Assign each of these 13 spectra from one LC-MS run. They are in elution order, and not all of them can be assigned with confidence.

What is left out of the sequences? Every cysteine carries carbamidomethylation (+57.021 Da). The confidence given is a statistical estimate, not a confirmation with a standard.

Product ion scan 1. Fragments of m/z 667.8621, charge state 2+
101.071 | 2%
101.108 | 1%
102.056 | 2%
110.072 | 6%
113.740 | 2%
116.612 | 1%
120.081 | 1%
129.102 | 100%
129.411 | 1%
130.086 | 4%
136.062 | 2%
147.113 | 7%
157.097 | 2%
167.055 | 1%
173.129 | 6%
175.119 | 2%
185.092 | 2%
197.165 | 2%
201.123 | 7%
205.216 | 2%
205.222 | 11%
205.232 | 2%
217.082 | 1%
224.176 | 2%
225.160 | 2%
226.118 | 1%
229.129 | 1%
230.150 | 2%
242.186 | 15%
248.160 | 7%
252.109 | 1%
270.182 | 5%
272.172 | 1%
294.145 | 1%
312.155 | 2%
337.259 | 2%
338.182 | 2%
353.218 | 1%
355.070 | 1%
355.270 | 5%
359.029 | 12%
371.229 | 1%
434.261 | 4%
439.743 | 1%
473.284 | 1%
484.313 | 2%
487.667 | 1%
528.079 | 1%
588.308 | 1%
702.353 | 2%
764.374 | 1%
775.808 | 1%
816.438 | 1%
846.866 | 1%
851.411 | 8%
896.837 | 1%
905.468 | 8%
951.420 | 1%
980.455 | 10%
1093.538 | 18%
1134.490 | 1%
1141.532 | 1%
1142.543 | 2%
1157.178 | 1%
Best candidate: LKLESTNDSVTK, 99%
Explained intensity: 64%
Peak identities: {"immonium K": 101.108, "immonium E": 102.056, "y1-H2O": 129.102, "y1-NH3": 130.086, "y1": 147.113, "b2-H2O": 224.176, "b2-NH3": 225.160, "y2-H2O": 230.150, "b2": 242.186, "y2": 248.160, "b3-H2O": 337.259, "internal-KLE-H2O": 353.218, "b3": 355.270, "internal-KLE": 371.229, "y4": 434.261, "b4": 484.313, "y7": 764.374, "y8": 851.411, "y9": 980.455, "y10": 1093.538}

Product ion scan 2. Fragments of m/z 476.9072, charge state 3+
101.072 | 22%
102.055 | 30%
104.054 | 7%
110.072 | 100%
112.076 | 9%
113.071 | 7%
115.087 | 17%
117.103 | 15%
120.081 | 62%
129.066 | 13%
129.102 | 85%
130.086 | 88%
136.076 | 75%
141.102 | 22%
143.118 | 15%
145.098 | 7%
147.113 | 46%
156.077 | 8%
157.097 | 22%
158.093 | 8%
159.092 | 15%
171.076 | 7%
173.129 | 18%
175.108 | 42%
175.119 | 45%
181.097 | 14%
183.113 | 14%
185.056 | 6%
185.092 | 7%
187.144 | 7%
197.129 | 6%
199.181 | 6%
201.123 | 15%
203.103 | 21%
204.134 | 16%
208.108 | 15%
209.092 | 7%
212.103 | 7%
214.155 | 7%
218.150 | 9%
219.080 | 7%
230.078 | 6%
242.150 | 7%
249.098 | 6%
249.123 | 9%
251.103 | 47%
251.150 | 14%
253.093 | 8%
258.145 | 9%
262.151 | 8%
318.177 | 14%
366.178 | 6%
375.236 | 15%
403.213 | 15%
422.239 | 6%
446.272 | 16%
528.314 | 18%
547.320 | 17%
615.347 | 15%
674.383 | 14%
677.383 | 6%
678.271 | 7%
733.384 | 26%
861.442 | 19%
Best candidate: TTLDHQGETALSR, 99%
Explained intensity: 30%
Peak identities: {"immonium Q": 101.072, "immonium E": 102.055, "immonium H": 110.072, "y1-NH3": 158.093, "a2": 175.108, "y1": 175.119, "b2-H2O": 185.092, "b2": 203.103, "y2": 262.151, "internal-LDH": 366.178, "y3": 375.236, "y4": 446.272, "y5": 547.320, "y7": 733.384, "y8": 861.442}

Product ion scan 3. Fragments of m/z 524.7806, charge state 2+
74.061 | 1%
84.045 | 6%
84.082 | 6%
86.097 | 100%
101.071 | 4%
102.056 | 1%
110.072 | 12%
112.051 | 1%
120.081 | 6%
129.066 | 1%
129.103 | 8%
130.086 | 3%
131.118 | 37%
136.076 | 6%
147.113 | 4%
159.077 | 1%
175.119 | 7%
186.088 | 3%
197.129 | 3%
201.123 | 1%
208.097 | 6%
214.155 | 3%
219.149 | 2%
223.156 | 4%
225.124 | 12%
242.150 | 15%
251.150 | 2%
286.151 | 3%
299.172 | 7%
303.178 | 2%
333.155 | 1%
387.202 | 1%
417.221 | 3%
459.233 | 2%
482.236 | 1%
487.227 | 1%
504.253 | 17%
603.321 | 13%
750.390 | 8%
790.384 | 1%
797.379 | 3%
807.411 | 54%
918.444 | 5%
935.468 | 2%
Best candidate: QLGFKNADR, 45% or LQGFKNADR, 20%
Peak identities, assuming the first: {"immonium Q-NH3": 84.045, "immonium K-NH3": 84.082, "immonium L/I": 86.097, "a1": 101.071, "immonium F": 120.081, "y1": 175.119, "internal-NA": 186.088, "a2": 214.155, "b2-NH3": 225.124, "b2": 242.150, "b3": 299.172, "y5": 603.321, "y6": 750.390, "y7-NH3": 790.384, "y7": 807.411}

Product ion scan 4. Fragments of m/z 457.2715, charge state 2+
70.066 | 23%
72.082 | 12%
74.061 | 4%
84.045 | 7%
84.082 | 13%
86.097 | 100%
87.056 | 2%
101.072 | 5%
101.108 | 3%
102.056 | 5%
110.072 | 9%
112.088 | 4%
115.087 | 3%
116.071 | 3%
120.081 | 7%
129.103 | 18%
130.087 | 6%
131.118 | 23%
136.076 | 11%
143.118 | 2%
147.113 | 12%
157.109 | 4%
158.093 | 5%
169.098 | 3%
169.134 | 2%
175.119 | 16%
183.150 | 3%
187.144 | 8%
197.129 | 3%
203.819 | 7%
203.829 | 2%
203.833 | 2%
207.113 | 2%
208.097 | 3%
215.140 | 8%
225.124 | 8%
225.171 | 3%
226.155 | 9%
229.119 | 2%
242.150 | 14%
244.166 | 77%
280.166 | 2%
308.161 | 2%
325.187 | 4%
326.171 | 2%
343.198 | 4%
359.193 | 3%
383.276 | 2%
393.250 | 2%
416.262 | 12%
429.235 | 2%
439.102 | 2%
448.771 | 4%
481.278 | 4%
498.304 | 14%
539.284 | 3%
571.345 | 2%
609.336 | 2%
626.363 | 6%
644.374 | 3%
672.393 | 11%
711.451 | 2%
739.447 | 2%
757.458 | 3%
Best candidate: LQTLVDPK, 70%
Peak identities: {"immonium P": 70.066, "immonium V": 72.082, "immonium T": 74.061, "immonium Q-NH3": 84.045, "immonium K-NH3": 84.082, "immonium L/I": 86.097, "immonium Q": 101.072, "immonium K": 101.108, "y1-H2O": 129.103, "y1-NH3": 130.087, "y1": 147.113, "internal-TL-CO": 187.144, "internal-TL-H2O": 197.129, "internal-TL": 215.140, "b2-NH3": 225.124, "y2-H2O": 226.155, "b2": 242.150, "y2": 244.166, "b3-H2O": 325.187, "b3-NH3": 326.171, "b3": 343.198, "y3": 359.193, "internal-TLVD": 429.235, "y5": 571.345, "y6": 672.393}

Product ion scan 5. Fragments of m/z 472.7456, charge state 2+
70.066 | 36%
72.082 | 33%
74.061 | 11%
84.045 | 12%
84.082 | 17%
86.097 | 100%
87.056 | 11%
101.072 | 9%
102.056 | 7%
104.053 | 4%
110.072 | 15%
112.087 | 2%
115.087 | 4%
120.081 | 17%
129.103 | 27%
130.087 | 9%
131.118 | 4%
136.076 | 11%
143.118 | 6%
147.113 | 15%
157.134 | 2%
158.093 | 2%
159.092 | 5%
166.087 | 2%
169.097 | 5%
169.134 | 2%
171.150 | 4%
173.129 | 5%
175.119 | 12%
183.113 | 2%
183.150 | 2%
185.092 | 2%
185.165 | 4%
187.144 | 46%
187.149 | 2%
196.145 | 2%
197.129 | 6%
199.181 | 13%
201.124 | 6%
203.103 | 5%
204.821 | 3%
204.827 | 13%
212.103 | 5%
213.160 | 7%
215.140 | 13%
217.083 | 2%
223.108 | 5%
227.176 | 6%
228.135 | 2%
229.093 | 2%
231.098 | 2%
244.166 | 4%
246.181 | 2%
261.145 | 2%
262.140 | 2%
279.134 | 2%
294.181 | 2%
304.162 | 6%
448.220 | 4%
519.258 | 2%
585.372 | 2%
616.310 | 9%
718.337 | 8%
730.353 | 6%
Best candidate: TLNPAWDK, 95%
Explained intensity: 56%
Peak identities: {"immonium P": 70.066, "a1": 74.061, "immonium K-NH3": 84.082, "immonium L/I": 86.097, "immonium N": 87.056, "y1-H2O": 129.103, "y1-NH3": 130.087, "y1": 147.113, "immonium W": 159.092, "internal-PA": 169.097, "a2": 187.144, "b2-H2O": 197.129, "internal-NP": 212.103, "b2": 215.140, "internal-LN": 228.135, "y2": 262.140, "y3": 448.220, "y4": 519.258, "y5": 616.310, "y6": 730.353}

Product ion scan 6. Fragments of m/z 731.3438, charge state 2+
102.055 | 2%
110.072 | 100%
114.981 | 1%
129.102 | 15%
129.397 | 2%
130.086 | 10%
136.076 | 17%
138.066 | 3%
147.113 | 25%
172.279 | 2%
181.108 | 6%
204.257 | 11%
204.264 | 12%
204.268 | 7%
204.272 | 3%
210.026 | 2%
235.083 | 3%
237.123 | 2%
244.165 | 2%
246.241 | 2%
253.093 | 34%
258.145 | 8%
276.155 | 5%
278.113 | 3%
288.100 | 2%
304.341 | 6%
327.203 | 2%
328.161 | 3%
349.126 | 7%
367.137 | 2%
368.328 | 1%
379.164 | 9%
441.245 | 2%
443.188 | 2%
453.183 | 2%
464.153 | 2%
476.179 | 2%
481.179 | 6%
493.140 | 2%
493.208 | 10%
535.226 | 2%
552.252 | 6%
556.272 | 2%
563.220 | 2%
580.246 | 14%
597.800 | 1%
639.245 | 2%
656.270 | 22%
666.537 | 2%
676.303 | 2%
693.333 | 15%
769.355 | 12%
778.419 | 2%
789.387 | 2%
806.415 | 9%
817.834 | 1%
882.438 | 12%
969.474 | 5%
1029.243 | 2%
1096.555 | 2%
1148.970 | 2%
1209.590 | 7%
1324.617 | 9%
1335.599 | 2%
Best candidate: no confident match

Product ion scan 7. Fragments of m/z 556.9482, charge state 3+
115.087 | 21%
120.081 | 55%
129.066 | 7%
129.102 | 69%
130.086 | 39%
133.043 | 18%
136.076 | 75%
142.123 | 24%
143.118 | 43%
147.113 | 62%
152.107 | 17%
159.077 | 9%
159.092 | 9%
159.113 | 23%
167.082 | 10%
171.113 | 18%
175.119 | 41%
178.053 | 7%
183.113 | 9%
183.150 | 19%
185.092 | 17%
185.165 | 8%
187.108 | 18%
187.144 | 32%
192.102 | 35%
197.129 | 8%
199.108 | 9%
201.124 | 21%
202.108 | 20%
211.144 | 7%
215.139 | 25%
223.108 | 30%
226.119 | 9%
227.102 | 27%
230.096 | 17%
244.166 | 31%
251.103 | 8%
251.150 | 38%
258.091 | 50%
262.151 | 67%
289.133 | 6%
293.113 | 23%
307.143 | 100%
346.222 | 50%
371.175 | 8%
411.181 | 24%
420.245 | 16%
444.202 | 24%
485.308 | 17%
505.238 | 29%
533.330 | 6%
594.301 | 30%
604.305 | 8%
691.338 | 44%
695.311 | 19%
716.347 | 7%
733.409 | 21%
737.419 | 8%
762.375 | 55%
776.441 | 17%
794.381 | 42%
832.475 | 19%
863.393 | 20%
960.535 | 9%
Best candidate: LGDTHGNVLASVQDSR, 99%
Explained intensity: 22%
Peak identities: {"a2": 143.118, "b2": 171.113, "y1": 175.119, "y2": 262.151, "y4": 505.238, "y5": 604.305, "y6": 691.338, "b7": 695.311, "y7": 762.375, "b8": 794.381}

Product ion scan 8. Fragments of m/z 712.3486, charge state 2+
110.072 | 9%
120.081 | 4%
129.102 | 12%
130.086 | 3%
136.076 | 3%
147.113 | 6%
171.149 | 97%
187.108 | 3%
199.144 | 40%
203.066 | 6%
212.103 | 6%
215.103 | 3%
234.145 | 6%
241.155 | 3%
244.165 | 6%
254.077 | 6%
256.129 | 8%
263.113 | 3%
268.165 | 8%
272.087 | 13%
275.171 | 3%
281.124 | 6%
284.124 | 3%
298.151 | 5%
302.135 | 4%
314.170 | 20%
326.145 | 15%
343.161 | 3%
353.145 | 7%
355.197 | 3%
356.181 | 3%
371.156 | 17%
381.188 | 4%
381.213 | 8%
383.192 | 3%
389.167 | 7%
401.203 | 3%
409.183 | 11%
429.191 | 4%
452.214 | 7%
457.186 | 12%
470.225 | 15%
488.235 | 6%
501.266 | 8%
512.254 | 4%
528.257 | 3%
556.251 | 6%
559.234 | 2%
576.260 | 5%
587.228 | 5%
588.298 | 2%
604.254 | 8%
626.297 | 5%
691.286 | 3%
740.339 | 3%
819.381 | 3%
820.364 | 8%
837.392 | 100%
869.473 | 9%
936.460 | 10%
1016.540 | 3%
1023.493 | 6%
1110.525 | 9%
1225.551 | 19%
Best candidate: no peptide assigned

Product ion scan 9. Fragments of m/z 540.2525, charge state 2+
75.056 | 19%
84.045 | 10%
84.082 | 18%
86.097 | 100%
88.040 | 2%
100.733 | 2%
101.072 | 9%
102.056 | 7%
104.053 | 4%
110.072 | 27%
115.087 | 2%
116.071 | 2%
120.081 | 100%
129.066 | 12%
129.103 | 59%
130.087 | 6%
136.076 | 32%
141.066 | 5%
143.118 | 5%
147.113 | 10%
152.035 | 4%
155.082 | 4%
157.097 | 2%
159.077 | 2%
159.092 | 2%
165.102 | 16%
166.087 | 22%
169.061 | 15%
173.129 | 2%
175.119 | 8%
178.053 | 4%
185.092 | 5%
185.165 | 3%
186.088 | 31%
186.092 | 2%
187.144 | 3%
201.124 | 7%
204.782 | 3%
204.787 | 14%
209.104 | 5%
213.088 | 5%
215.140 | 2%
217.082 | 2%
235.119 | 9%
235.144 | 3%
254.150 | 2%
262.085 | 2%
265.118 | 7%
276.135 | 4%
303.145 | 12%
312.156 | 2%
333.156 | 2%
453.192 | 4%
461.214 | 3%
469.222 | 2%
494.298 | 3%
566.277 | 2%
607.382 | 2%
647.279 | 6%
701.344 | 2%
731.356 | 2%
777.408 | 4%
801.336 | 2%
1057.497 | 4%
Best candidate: no reliable match

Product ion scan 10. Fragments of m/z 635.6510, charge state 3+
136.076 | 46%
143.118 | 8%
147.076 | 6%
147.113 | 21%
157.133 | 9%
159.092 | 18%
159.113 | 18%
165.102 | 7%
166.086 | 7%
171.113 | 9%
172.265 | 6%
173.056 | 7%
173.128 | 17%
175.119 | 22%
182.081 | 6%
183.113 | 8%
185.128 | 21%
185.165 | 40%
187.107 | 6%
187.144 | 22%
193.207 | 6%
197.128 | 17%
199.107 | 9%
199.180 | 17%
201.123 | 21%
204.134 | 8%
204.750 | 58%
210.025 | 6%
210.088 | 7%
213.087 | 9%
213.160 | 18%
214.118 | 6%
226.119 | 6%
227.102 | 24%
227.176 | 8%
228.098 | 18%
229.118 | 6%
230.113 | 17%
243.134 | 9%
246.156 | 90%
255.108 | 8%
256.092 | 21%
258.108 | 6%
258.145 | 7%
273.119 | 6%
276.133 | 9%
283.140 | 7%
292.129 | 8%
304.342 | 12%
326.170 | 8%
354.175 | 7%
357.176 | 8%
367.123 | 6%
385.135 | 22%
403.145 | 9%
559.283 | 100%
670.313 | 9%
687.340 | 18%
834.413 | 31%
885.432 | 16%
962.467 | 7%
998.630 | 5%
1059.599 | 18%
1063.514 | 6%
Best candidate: DGTEIAIAATQFQPTDAR, 99%
Explained intensity: 34%
Peak identities: {"b2": 173.056, "y1": 175.119, "y2": 246.156, "b3-H2O": 256.092, "b4-H2O": 385.135, "b4": 403.145, "y5": 559.283, "y6-NH3": 670.313, "y6": 687.340, "y7": 834.413, "y8": 962.467, "y9": 1063.514}

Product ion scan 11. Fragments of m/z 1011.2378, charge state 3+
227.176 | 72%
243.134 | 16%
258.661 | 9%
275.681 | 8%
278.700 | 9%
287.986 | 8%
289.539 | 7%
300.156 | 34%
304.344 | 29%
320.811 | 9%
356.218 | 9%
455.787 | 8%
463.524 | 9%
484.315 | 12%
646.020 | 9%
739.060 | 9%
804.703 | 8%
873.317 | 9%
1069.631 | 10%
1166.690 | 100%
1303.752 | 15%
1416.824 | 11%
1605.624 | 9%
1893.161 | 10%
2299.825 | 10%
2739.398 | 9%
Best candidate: IILEGVSNQNYIGTIIHPAGNIAELLLR, 60%
Peak identities: {"b2": 227.176, "internal-LE": 243.134, "internal-LEG": 300.156, "internal-ILE": 356.218, "y10": 1069.631, "y11": 1166.690, "y12": 1303.752, "y13": 1416.824}

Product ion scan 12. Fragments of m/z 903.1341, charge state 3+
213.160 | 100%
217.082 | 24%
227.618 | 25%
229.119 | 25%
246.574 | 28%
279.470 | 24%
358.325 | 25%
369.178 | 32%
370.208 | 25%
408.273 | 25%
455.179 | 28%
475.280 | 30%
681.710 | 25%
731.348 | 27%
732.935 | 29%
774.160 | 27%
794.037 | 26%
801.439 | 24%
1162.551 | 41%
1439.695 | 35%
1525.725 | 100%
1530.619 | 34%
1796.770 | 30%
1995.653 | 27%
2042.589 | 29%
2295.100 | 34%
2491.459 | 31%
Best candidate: unidentified

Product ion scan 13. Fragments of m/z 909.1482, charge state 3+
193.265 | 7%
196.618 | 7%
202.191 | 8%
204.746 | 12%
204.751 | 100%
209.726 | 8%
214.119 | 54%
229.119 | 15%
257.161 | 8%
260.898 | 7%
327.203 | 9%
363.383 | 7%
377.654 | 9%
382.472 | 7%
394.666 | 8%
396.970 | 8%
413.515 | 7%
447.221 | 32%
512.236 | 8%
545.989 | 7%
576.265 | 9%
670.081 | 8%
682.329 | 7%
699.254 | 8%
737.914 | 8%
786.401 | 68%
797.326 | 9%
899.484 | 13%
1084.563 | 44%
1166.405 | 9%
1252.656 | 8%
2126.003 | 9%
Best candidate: NVLGDASSTASLIVEALGQLPLEGDQK, 90%
Explained intensity: 49%
Peak identities: {"b2": 214.119, "internal-VE": 229.119, "y2-H2O": 257.161, "b3": 327.203, "y4": 447.221, "internal-PLEGD": 512.236, "y5": 576.265, "y7": 786.401, "y8": 899.484, "y10": 1084.563}

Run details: The peptides result from digestion with trypsin. Acquisition instrument: Q Exactive.